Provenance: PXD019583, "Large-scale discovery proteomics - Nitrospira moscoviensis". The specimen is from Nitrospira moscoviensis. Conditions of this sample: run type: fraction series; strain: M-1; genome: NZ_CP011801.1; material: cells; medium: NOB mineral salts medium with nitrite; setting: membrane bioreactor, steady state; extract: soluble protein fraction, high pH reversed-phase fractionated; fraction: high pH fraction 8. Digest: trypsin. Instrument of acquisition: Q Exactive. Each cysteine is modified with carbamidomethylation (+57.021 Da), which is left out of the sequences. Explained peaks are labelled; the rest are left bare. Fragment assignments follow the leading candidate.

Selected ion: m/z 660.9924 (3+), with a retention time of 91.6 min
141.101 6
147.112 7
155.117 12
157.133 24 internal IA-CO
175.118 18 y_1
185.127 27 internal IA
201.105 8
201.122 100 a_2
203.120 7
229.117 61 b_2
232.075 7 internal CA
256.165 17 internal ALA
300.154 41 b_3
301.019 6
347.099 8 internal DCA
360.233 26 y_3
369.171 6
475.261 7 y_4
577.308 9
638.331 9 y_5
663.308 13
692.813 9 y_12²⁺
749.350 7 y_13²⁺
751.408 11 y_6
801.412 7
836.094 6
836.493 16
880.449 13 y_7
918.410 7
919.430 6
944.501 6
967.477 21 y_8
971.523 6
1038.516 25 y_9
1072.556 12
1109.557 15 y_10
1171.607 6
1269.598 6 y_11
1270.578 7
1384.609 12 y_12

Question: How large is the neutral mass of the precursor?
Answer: Using (m/z − 1.00728) × 3, the mass is 1979.955 Da.

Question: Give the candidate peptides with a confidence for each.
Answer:
1. DIALALDCAASELYDKGR (99%)

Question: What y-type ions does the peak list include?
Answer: y1, y3, y4, y5, y6, y7, y8, y9, y10, y11, y12 and y13.

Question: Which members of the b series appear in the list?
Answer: b2 and b3.

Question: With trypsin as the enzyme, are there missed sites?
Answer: The count is 1, after K16.